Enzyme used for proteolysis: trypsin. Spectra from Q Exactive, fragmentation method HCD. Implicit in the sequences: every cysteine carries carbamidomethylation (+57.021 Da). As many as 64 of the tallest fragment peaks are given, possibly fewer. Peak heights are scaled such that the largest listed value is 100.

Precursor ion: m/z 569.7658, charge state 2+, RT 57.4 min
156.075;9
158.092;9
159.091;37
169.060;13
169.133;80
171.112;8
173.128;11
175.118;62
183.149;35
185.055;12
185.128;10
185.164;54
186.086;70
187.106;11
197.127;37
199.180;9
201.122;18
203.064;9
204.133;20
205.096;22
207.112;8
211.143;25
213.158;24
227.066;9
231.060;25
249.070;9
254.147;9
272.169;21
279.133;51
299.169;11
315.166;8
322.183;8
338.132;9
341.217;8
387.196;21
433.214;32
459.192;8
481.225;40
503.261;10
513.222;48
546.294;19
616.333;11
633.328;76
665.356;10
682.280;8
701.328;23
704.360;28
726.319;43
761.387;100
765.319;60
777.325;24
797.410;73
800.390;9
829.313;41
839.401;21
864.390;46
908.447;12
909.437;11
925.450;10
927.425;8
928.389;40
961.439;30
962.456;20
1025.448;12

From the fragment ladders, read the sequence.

Given a precursor m/z of 569.7658 and a charge of 2+, the neutral mass equals 1137.517 Da.

y ladder from the C-terminus, baseline water + proton = 19.018:
y1 175.118: +156.100 = R
y 433.214: +258.096 = a gap consistent with E + E
y 546.294: +113.080 = L/I
y 633.328: +87.034 = S
y 704.360: +71.032 = A
y 761.387: +57.027 = G
y 908.447: +147.060 = F
Step from the last y ion to MH+: 230.08 = a gap, perhaps E + T

That gives [gap 230.08]FGASL[gap 258.096]R; these steps do not settle the rest. Leu and Ile weigh the same, so both are written L.

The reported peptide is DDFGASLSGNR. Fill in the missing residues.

230.08: DD, 230.054 by calculation
258.096: SGN, 258.096 by calculation
Total: 1137.505 Da calculated, 1137.517 Da from the precursor.

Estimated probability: 0.90
Annotation: 158.09 is y1-NH3; 175.12 is y1; 203.06 is a2; 231.06 is b2; 433.21 is y4; 546.29 is y5; 633.33 is y6; 704.36 is y7; 761.39 is y8; 908.45 is y9